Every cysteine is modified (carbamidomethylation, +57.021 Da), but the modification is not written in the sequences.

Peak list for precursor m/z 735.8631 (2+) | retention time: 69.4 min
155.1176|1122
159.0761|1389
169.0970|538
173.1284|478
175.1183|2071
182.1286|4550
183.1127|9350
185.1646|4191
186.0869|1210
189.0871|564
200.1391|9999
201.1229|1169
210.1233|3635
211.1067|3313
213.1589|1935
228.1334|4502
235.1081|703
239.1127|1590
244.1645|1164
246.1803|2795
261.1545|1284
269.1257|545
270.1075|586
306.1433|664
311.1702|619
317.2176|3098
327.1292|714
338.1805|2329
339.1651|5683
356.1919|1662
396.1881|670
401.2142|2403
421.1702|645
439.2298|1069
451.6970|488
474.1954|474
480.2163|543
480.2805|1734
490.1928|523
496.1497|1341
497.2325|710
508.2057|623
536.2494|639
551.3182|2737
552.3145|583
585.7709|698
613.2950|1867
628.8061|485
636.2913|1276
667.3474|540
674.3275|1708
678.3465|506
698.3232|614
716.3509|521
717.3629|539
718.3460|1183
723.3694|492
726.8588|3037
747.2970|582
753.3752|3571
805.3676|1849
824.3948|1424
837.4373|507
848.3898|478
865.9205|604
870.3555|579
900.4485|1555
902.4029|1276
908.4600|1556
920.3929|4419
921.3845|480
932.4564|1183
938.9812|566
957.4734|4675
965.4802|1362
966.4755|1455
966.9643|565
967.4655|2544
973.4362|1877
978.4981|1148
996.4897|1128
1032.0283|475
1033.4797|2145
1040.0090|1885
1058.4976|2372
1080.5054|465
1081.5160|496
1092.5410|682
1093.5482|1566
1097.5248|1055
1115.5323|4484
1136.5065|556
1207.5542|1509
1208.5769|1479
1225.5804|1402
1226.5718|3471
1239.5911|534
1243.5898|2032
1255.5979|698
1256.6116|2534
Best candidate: QVQGTGFSDAYAVK
Certainty: 99%
Monoisotopic mass: 1469.7151 Da
Precursor mass error: -2.3 ppm
Share of listed intensity explained: 45%
Backbone bonds with an ion: 8 of 13
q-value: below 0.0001
Protein: Lipoprotein, putative (SPO2738, Q5LPW1)
Position in protein: 279-292
Observed mass: 1469.712 Da
Residues the ladder does not order: Q1-V2, G4-G6, S8-D9, V13-K14
Marked peaks: {"a2": 200.1391, "b3-NH3": 339.1651, "b2": 228.1334, "y11": 1115.5323, "b2-H2O": 210.1233, "y7": 753.3752, "y12-NH3": 1226.5718, "b2-NH3": 211.1067, "y3": 317.2176, "precursor-H2O^2": 726.8588, "y2": 246.1803, "y5": 551.3182, "b3-H2O": 338.1805, "y12": 1243.5898, "b10-H2O": 973.4362, "y12-H2O^2": 613.2950, "y4": 480.2805, "b3": 356.1919, "y8": 900.4485, "y12-H2O": 1225.5804, "int(GT)": 159.0761, "b9-H2O": 902.4029, "int(QG)": 186.0869, "b7": 718.3460, "y11-H2O": 1097.5248, "b5-NH3": 497.2325, "int(FS)": 235.1081, "b4-NH3": 396.1881, "int(TGF)": 306.1433, "int(FSDA)": 421.1702, "b11-H2O": 1136.5065}
Apparently also in the isolation window: TVTHIDMPMSPSR [z=2] - y1 175.1183, b2 201.1229, b4 439.2298, b5 552.3145, y6 674.3275, y7 805.3676, y8 920.3929, y9 1033.4797

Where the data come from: The study's record names Alteromonas macleodii and Ruegeria pomeroyi DSS-3. Sample conditions: strain: DSS-3; material: cells; medium: acetate. Digestion was done with trypsin. Spectra from Orbitrap Fusion.